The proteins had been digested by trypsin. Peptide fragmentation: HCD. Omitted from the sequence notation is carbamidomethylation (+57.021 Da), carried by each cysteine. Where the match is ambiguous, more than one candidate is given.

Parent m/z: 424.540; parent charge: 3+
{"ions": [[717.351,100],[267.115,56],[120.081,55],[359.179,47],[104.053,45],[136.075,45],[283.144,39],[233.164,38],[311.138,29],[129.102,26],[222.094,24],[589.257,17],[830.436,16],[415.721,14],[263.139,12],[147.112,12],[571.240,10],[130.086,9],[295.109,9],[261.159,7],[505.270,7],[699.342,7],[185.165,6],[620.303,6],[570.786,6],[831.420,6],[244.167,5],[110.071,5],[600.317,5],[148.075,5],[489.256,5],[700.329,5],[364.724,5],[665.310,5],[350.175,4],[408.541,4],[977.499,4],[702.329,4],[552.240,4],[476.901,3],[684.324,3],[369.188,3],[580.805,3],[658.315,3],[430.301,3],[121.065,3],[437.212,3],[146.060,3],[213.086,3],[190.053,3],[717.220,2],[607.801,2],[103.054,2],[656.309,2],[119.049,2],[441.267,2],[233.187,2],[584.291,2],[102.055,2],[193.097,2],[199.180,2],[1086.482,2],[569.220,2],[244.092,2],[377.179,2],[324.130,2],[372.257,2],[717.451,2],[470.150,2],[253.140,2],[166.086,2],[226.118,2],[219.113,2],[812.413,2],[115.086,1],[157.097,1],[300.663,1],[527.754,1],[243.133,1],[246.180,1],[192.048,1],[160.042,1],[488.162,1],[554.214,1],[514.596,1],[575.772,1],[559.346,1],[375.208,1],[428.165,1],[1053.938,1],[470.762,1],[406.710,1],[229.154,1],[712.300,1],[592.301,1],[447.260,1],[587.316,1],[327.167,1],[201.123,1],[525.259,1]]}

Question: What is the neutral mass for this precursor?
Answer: First m/z − 1.00728, then × 3: 1270.598 Da.

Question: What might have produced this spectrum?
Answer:
1. MYFLPDRSDK (near certain, 99%)

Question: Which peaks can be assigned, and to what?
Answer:
104.053	M immonium
120.081	F immonium
129.102	y(1)-18
130.086	y(1)-17
136.075	Y immonium
147.112	y(1)
166.086	y(3)-18^2
213.086	internal-PD
233.164	internal-FL-28
253.140	y(4)^2
261.159	internal-FL
267.115	a(2)
283.144	internal-YF-28
295.109	b(2)
311.138	internal-YF
350.175	y(6)-18^2
359.179	y(6)^2
369.188	internal-PDR
415.721	y(7)^2
489.256	y(8)^2
505.270	y(4)
570.786	y(9)^2
620.303	y(5)
699.342	y(6)-18
700.329	y(6)-17
717.351	y(6)
830.436	y(7)
977.499	y(8)

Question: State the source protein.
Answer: Regulating synaptic membrane exocytosis protein 1 (RIMS1, Q86UR5), residues 784 to 793.

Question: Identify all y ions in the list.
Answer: y1, y4, y5, y6, y7, y8 and y9.

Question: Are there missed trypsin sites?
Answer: The count is 1, after R7.